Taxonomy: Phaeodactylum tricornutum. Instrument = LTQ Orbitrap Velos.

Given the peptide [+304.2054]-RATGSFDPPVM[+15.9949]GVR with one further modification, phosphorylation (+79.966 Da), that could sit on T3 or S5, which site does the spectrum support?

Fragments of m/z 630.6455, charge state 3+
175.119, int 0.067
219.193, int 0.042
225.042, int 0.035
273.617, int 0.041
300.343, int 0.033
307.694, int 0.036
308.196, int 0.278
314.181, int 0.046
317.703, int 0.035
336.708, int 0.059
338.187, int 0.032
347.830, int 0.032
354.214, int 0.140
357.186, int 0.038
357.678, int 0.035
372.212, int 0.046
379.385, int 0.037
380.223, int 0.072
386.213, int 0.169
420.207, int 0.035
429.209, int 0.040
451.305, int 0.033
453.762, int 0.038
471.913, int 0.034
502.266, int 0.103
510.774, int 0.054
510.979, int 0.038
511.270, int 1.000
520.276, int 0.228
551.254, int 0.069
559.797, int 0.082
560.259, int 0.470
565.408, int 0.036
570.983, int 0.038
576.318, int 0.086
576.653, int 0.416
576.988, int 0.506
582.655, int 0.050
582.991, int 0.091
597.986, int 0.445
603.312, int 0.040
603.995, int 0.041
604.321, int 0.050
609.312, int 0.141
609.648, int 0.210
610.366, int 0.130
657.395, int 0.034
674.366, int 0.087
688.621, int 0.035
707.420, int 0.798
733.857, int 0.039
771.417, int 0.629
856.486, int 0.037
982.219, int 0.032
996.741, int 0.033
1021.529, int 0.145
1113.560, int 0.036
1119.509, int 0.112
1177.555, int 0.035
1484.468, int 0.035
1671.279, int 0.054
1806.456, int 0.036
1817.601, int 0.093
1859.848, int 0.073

b3++ at 357.186 and y11 at 1177.555 can be matched with the modification on T3, but not with it on S5. With the modification at T3, the peptide reads [+304.2054]-RAT[+79.9663]GSFDPPVM[+15.9949]GVR.

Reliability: 0.85
Also possible: [+304.2054]-RAT[+79.9663]GSFDPP[+15.9949]VMGVR [0.10]
Ions assigned, assuming the first: y1 at 175.119, b3-H3PO4++ at 308.196, y3-NH3 at 314.181, b4-H3PO4++ at 336.708, y7-CH4SO++ at 354.214, b3++ at 357.186, b5-H3PO4++ at 380.223, y7++ at 386.213, b5-H2O++ at 420.207, b5++ at 429.209, b6-H3PO4++ at 453.762, b7-H3PO4++ at 511.270, b7-H2O++ at 551.254, b8-H3PO4++ at 559.797, b7++ at 560.259, p-H3PO4+++ at 597.986, p-CH4SO+++ at 609.312, p-CH4SO+++ M+1 at 609.648, y6-CH4SO at 610.366, y6 at 674.366, y7-CH4SO at 707.420, y7 at 771.417, b7-H3PO4 at 1021.529, y11-CH4SO at 1113.560, b7 at 1119.509, y11 at 1177.555